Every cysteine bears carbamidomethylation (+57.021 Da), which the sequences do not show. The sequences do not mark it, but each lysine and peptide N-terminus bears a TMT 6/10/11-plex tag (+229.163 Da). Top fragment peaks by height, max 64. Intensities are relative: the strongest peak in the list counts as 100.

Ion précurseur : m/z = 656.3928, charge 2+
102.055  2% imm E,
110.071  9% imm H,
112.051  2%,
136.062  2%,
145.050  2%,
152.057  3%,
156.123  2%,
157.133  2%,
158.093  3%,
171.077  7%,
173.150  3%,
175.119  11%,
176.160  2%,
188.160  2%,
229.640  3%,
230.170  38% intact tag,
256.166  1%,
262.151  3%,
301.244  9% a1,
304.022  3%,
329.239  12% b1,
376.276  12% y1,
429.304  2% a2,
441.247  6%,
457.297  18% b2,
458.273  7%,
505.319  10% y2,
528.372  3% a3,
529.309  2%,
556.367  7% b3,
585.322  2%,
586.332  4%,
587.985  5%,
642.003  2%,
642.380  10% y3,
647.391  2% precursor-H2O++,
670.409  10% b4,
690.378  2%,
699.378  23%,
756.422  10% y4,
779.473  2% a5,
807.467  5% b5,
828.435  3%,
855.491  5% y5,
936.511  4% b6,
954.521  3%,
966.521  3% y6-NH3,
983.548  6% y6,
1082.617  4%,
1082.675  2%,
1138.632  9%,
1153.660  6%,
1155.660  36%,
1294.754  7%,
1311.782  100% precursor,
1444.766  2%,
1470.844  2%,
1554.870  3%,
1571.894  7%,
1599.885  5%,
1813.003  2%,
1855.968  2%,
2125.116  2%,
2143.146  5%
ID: VQVNHEK (near certain, 99%)
Formula: C52[13C]8H100N14[15N]2O16 | Precursor mass error: -0.1 ppm | Explained intensity: 58% | Bonds covered: 6 of 6 | From protein: Hexokinase-1 (HK1, P19367) | Location: 95-101 | Measured neutral mass: 1310.771 Da | Order not fixed by the main ion series: none

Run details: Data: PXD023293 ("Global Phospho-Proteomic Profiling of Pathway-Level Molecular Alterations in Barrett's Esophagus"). Taxonomy: Homo sapiens. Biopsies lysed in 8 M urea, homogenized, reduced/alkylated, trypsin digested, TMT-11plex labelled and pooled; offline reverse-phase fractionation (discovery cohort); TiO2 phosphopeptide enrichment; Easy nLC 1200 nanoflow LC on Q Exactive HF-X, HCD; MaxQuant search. The sample: material: esophageal biopsy; multiplexed: Barrett's esophagus, paired adjacent normal and non-Barrett's control biopsies. Digestion: trypsin. Measured on Q Exactive HF-X. Fragment peaks have been charge-reduced to 1+ wherever their charge could be determined.